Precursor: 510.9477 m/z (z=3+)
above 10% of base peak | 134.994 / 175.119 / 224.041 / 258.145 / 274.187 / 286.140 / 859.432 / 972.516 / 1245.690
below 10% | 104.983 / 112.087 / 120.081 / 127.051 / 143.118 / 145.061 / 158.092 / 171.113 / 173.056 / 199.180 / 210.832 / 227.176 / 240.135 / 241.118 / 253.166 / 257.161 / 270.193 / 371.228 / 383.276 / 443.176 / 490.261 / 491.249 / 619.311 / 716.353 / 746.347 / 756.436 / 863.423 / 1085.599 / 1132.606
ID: N[+0.9840]GLLIRFPETDVR [probable]
Modified residues: deamidation on N1; Theoretical neutral mass: 1529.8202 Da; Mass error: +0.7 ppm; Matched intensity: 65%; Bonds covered: 9 of 12; From protein: DNA gyrase subunit A (gyrA, P05653); Residues: 667-679; Order not fixed by the main ion series: N1-G2, I5-R6, T10-D11
Peak identities:
  112.087 imm. R-NH3
  120.081 imm. F
  143.118 int GL-CO
  145.061 a2
  158.092 y1-NH3
  171.113 int GL
  173.056 b2
  175.119 y1
  199.180 int LL-CO
  227.176 int LL
  257.161 y2-NH3
  258.145 a3
  270.193 int IR
  274.187 y2
  286.140 b3
  383.276 int LIR
  443.176 int PETD
  490.261 y4
  619.311 y5
  716.353 y6
  863.423 y7
  1132.606 y9
  1245.690 y10

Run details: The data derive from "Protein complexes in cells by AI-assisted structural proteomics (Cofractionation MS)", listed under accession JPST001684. Sample source (organism): Bacillus subtilis subsp. subtilis str. 168. Sample details: strain: 168. The peptides result from digestion with trypsin. These spectra were measured on Q Exactive.